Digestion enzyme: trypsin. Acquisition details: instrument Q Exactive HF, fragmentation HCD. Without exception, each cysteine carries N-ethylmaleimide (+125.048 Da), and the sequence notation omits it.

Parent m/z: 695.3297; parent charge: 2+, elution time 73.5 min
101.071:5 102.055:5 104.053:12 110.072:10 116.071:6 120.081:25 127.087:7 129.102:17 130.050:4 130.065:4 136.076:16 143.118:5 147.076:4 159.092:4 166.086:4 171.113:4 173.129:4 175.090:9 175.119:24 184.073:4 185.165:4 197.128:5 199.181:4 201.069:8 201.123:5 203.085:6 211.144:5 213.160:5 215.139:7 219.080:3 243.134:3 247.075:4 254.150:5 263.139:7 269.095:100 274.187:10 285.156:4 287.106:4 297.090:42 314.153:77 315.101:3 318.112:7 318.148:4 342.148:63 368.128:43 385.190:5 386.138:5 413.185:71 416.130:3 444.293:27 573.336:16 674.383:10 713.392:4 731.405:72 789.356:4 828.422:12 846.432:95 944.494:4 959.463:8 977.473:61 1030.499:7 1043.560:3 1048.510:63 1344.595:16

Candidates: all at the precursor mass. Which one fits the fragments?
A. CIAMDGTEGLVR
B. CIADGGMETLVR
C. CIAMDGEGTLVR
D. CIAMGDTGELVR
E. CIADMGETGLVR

Choice A (CIAMDGTEGLVR). The b and y ions that match come to 11 for A, 6 for B, 9 for C, 9 for D and 9 for E.

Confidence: very high, 99%
Peak identities: immonium E 102.055, immonium M 104.053, int. GL-CO 143.118, int. GL 171.113, int. AM-CO 175.090, y1 175.119, int. LV-CO 185.165, a1 201.069, int. AM 203.085, int. LV 213.160, int. MD-CO 219.080, int. MD 247.075, y2 274.187, a2 314.153, int. AMD 318.112, b2 342.148, a3 385.190, b3 413.185, y4 444.293, y5 573.336, y6 674.383, y7-H2O 713.392, y7 731.405, y8-H2O 828.422, y8 846.432, y9-H2O 959.463, y9 977.473, y10-H2O 1030.499, y10 1048.510